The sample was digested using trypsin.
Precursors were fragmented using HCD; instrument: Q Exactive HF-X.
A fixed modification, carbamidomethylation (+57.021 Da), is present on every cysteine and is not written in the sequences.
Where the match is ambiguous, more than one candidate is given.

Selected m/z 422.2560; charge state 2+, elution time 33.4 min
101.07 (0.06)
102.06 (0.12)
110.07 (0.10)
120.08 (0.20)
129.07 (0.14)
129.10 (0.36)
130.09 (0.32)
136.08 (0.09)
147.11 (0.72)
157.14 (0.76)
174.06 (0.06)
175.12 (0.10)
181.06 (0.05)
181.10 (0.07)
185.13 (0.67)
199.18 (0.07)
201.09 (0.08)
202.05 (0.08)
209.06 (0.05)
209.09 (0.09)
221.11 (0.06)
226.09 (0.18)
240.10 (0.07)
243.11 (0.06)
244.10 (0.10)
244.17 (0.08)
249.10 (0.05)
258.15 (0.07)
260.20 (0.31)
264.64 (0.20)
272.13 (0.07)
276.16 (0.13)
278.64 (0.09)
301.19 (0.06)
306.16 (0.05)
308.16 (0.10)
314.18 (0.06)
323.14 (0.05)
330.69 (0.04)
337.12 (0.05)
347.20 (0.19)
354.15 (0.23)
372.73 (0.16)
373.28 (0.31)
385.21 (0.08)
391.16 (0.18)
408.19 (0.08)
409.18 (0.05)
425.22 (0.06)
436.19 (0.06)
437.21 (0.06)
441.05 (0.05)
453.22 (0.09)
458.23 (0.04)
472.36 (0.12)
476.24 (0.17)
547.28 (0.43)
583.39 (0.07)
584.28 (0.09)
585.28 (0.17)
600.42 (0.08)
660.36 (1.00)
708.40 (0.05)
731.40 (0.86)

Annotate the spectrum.
101.07  Imm-Q
102.06  a1
129.10  y1-H2O
130.09  y1-NH3
147.11  y1
226.09  b2-H2O
244.10  b2
260.20  y2
354.15  b3-H2O
373.28  y3
453.22  b4-H2O
472.36  y4
583.39  y5-NH3
600.42  y5

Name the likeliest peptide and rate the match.
#1 ENQVLIK [confident, 99%]
Probably mixed in: IALAEAEK/2 at m/z 422.75, with b2 185.13, y2 276.16, y3 347.20, y4 476.24, y5 547.28, y6 660.36, y7 731.40